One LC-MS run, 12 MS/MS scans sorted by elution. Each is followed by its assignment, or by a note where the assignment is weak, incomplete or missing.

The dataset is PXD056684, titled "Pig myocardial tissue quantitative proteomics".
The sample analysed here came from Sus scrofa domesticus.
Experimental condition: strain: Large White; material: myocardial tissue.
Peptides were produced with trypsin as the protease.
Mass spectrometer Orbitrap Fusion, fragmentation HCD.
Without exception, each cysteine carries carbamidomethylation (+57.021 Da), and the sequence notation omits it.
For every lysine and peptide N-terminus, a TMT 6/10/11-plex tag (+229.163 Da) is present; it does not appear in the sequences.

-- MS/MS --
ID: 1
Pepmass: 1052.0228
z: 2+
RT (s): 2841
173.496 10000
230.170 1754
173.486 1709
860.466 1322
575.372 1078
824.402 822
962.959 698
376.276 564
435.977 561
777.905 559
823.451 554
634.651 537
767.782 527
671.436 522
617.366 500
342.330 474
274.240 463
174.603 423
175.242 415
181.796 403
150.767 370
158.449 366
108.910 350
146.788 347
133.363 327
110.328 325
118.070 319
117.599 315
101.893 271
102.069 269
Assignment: no reliable match

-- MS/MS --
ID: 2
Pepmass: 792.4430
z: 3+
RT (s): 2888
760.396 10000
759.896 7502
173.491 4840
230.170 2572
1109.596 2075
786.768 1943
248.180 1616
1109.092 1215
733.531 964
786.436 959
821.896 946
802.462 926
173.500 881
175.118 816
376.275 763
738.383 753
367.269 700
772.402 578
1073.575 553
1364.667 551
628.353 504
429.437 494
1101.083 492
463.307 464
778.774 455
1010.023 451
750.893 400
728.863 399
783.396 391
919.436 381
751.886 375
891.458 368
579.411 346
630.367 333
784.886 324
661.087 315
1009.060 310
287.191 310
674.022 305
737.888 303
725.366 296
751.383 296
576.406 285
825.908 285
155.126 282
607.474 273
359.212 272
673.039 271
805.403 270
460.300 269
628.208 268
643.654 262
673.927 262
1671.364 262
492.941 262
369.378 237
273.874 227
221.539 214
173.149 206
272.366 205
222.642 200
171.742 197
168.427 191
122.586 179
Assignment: ENALDRAEQAEADKK, probability 45% / ENAIDRAEQAEADKK, probability 45%
Marked peaks for the first candidate: 230.170 -> intact tag, 786.768 -> p-NH3+++, 733.531 -> y2, 786.436 -> p-H2O+++, 821.896 -> b13++, 802.462 -> y10++, 376.275 -> y1, 367.269 -> y2++, 772.402 -> b5, 728.863 -> b11++, 1009.060 -> y14++, 359.212 -> b1, 673.039 -> y14+++, 460.300 -> y4++

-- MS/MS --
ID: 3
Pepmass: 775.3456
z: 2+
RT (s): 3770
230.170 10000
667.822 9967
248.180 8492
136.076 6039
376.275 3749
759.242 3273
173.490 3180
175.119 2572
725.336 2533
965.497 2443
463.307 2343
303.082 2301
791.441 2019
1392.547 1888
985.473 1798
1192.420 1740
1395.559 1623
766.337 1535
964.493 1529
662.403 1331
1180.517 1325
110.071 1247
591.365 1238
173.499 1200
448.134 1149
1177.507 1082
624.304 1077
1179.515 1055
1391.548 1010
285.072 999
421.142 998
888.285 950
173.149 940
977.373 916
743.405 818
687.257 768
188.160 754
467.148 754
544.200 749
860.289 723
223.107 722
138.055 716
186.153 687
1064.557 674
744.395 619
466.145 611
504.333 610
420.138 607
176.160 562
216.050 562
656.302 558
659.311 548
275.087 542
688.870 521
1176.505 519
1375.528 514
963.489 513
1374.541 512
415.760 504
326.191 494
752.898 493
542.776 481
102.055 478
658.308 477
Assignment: no reliable match

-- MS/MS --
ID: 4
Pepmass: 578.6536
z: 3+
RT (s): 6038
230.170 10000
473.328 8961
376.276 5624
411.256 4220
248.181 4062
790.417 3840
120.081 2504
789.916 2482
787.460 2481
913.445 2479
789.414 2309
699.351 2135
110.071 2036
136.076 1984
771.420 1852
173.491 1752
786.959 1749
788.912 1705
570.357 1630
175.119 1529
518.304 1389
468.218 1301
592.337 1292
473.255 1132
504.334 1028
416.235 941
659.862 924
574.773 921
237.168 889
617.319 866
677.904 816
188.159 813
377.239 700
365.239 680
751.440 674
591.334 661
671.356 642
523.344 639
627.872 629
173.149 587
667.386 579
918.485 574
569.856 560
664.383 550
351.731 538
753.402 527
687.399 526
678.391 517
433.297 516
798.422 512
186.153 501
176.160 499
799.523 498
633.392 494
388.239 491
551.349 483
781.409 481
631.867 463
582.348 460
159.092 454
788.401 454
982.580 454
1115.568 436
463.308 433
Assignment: unassigned

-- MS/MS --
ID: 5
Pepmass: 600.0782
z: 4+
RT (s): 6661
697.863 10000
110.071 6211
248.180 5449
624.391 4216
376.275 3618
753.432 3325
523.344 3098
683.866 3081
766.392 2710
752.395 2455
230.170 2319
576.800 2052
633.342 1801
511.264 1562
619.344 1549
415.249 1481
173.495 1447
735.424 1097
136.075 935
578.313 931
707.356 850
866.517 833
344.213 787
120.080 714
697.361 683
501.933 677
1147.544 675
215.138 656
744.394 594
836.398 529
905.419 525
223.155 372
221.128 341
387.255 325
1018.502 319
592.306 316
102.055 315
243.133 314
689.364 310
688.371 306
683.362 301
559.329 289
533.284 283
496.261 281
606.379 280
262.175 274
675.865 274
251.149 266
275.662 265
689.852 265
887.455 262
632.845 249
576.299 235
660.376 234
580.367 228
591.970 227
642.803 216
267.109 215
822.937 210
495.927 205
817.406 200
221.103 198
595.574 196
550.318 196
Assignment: none found

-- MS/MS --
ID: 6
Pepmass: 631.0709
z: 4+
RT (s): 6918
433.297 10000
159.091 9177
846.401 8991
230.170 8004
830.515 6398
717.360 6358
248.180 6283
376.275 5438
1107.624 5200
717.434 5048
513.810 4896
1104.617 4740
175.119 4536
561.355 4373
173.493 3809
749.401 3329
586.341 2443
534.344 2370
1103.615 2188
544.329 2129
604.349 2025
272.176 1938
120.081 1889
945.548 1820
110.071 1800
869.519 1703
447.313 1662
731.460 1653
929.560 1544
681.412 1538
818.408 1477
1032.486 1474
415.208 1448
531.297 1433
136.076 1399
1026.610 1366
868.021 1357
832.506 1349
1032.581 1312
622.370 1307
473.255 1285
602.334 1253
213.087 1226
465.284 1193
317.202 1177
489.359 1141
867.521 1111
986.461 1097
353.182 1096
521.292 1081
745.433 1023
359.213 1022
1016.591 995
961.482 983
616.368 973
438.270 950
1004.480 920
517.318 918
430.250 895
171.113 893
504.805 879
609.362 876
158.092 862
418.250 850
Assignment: EATADEWTTCTPPTGLQGK, probability 99%
Marked peaks: 433.297 -> y2, 159.091 -> Imm-W, 846.401 -> b6, 230.170 -> intact tag, 717.360 -> b5, 376.275 -> y1, 513.810 -> y8++, 561.355 -> y3, 544.329 -> y3-NH3, 731.460 -> y5, 929.560 -> y7, 818.408 -> a6, 1032.486 -> b7, 531.297 -> b3, 1026.610 -> y8, 832.506 -> y6, 602.334 -> b4, 465.284 -> y7++, 353.182 -> internal PPTG, 359.213 -> b1, 430.250 -> b2, 171.113 -> internal GL, 504.805 -> y8-H2O++

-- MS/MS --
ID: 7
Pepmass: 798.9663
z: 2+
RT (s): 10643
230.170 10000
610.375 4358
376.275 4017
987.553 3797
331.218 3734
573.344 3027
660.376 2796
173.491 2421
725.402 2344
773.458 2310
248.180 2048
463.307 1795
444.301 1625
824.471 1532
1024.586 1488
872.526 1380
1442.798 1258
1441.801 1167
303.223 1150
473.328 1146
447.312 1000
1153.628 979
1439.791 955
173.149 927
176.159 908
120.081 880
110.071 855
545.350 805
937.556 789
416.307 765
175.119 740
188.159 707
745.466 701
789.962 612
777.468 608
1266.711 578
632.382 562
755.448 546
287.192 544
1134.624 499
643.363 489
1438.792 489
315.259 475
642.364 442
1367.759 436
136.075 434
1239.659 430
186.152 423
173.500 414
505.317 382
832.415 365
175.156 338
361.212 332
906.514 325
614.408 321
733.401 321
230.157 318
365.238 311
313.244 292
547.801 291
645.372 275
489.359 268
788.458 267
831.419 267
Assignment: TLESLVDFSK, probability 99%
Marked peaks: 230.170 -> intact tag, 610.375 -> y3, 376.275 -> y1, 987.553 -> b7, 331.218 -> b1, 573.344 -> b3, 660.376 -> b4, 725.402 -> y4, 773.458 -> b5, 463.307 -> y2, 444.301 -> b2, 824.471 -> y5, 1024.586 -> y7, 872.526 -> b6, 303.223 -> a1, 1153.628 -> y8, 120.081 -> Imm-F, 545.350 -> a3, 937.556 -> y6, 416.307 -> a2, 745.466 -> a5, 789.962 -> p-H2O++, 1266.711 -> y9, 632.382 -> a4, 755.448 -> b5-H2O, 1134.624 -> b8, 642.364 -> b4-H2O

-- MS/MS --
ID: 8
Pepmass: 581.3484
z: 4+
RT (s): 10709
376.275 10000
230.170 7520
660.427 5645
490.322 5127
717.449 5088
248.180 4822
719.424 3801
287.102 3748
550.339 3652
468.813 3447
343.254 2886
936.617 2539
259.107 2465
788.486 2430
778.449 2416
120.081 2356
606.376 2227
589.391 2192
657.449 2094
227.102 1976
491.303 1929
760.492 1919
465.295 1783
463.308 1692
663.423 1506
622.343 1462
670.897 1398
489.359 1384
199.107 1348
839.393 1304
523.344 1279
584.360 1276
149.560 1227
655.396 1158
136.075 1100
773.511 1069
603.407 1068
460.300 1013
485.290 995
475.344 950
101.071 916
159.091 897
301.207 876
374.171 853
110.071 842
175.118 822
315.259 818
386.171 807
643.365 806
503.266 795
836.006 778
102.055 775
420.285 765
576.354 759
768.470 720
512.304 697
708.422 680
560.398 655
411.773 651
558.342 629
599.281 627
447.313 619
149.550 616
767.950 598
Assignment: unassigned
Part of the spectrum fits: LFVALQGCMDK, charge 3, m/z 580.66; its peaks: 376.275 -> y1, 490.322 -> b2, 491.303 -> y2, 589.391 -> b3, 622.343 -> y3, 660.427 -> b4, 773.511 -> b5, 839.393 -> y5

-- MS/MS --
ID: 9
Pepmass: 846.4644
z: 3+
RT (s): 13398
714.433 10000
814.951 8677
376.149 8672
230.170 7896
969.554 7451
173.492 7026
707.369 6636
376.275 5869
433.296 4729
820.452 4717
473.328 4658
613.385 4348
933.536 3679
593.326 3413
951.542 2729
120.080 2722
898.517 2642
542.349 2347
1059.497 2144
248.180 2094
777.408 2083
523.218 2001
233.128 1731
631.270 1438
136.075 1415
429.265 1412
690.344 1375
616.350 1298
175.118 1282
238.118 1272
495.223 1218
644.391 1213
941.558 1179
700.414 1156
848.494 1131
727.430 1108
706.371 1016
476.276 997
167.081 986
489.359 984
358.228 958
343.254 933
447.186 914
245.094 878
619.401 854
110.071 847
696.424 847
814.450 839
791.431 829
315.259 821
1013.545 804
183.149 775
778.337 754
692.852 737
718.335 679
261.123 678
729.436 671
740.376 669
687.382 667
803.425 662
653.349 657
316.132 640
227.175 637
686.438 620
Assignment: QALATPSAPYDFILLNCGK, probability 99%
Marked peaks: 714.433 -> b5, 376.149 -> internal PYD, 230.170 -> intact tag, 969.554 -> b8, 707.369 -> y4, 376.275 -> y1, 433.296 -> y2, 820.452 -> y5, 613.385 -> b4, 933.536 -> y6, 593.326 -> y3, 951.542 -> b8-H2O, 120.080 -> Imm-F, 898.517 -> b7, 542.349 -> b3, 523.218 -> internal PYDF, 233.128 -> internal PY-CO, 631.270 -> internal PSAPYD, 136.075 -> Imm-Y, 429.265 -> b2, 690.344 -> y4-NH3, 941.558 -> a8, 358.228 -> b1, 447.186 -> internal APYD, 696.424 -> b5-H2O, 261.123 -> internal PY, 803.425 -> y5-NH3, 227.175 -> internal IL, 686.438 -> a5

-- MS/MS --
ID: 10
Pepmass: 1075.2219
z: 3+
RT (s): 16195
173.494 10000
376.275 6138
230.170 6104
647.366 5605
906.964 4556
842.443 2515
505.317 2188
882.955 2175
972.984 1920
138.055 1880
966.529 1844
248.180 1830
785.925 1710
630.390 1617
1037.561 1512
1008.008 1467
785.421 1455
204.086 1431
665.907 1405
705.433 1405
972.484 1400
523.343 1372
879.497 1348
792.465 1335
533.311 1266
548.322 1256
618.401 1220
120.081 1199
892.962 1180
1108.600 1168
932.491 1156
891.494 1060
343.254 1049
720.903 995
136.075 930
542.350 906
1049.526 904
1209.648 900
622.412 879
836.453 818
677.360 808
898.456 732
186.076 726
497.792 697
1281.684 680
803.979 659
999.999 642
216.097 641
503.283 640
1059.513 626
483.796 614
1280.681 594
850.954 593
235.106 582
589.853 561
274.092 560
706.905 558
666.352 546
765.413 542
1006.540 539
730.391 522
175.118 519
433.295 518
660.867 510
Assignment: not identified

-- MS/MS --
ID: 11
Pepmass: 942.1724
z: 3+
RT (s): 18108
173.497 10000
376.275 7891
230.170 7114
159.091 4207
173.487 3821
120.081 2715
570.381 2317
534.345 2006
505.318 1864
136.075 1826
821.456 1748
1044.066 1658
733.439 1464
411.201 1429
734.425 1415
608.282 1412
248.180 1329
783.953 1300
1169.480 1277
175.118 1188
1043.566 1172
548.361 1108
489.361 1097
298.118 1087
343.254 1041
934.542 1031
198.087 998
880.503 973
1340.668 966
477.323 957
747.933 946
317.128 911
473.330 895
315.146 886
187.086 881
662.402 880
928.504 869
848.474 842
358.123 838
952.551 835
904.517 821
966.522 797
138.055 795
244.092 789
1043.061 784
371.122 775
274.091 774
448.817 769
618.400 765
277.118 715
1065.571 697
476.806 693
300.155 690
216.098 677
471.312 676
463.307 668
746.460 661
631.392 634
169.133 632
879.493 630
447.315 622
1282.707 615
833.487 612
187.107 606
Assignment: unknown

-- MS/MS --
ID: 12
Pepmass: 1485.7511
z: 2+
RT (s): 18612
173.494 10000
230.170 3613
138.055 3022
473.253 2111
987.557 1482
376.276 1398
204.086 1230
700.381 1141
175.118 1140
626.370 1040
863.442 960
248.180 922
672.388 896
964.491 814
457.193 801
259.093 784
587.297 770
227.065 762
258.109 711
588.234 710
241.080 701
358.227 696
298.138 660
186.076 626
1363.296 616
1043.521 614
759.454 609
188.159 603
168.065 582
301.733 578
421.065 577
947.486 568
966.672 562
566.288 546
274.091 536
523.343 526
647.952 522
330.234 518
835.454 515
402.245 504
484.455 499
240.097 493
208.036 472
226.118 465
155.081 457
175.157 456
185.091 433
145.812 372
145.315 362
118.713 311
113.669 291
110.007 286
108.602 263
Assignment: QDGGLYTLSLGNEFGSDSATVNINIR, probability 90%
Marked peaks: 230.170 -> intact tag, 473.253 -> b2, 987.557 -> y9, 700.381 -> b5, 175.118 -> y1, 863.442 -> b6, 672.388 -> a5, 964.491 -> b7, 587.297 -> b4, 358.227 -> b1, 330.234 -> a1, 835.454 -> a6, 402.245 -> y3